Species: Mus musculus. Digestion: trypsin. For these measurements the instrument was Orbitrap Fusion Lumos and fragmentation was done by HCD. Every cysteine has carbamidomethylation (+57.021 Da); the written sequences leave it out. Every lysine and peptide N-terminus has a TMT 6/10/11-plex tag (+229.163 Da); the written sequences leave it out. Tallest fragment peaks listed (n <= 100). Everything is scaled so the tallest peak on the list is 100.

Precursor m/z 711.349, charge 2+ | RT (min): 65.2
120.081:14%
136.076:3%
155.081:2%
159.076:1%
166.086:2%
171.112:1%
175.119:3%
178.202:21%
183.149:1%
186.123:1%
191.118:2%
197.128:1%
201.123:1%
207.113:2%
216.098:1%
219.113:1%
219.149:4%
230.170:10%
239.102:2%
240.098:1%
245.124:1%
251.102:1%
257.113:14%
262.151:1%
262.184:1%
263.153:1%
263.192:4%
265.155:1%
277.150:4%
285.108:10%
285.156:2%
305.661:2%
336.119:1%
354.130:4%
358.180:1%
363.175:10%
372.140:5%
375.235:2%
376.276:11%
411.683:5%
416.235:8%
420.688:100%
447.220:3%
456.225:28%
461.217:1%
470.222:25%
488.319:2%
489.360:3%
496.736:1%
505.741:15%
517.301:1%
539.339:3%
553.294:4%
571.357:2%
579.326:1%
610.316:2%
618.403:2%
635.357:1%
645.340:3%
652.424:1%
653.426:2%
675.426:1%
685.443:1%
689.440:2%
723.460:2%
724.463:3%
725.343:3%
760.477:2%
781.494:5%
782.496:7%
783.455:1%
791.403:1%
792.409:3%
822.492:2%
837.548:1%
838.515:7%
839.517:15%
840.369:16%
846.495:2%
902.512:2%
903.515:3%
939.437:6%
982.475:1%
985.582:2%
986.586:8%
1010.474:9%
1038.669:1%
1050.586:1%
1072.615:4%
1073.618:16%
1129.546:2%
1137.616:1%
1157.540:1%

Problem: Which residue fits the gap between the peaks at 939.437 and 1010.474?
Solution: Between the peaks lies a gap of 71.037, matching alanine (A), for which the residue mass is 71.037.

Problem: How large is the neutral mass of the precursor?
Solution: With 1.00728 as the proton mass, (m/z − 1.00728) × 2 = 1420.683 Da.

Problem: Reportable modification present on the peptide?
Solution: The answer is no.

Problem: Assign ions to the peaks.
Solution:
| m/z | ion |
|---|---|
| 166.086 | y1 +F |
| 265.155 | y2 +V |
| 416.235 | b2 +AD |
| 553.294 | b3 +H |
| 610.316 | b4 +G |
| 725.343 | b5 +D |
| 363.175 | b5++ |
| 840.369 | b6 +D |
| 420.688 | b6++ |
| 939.437 | b7 +V |
| 470.222 | b7++ |
| 1010.474 | b8 +A |
| 505.741 | b8++ |
| 1157.540 | b9 +F |
| 411.683 | b6-H2O++ |
| 461.217 | b7-H2O++ |
| 496.736 | b8-H2O++ |
| 982.475 | a8 |
| 1129.546 | a9 |
| 171.112 | int. VA |
| 191.118 | int. AF-CO |
| 219.113 | int. AF |
| 120.081 | imm(F) |
| 230.170 | whole tag |

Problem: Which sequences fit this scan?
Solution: ADHGDDVAFVF
Estimated confidence: 0.99

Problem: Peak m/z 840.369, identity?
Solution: The ion at m/z 840.369 is b6, corresponding to the first 6 residues (ADHGDD), charge 1+.